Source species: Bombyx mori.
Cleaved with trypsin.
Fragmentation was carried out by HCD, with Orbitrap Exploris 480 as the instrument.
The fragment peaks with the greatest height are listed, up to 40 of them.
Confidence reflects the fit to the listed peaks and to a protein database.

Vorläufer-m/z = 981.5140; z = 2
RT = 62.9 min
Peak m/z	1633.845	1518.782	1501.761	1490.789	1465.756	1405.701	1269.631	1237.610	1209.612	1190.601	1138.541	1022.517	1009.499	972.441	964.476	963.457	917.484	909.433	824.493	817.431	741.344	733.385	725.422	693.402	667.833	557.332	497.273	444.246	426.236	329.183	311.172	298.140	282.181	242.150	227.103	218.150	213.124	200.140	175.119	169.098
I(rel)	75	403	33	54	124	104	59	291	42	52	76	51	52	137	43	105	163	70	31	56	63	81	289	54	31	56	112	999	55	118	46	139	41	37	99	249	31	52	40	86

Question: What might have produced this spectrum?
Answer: KAEPAPVSNDEVPAIPEAK
Confidence in the match: secure, 99%

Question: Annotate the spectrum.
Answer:
internal-PA	169.098
b2	200.140
y2	218.150
internal-EP	227.103
internal-PAI	282.181
internal-AEP	298.140
b3-H2O	311.172
b3	329.183
b4	426.236
y4	444.246
b5	497.273
y5	557.332
b13^2	667.833
b7	693.402
y7	725.422
y14^2	733.385
y16^2	817.431
y8	824.493
b10	1009.499
b11	1138.541
a12	1209.612
b12	1237.610
y12	1269.631
b14	1405.701
y14	1465.756
a15	1490.789
b15-NH3	1501.761
b15	1518.782
y16	1633.845

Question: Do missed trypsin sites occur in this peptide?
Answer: It contains 1, located after K1.

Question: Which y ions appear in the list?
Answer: y2, y4, y5, y7, y8, y12, y14 and y16.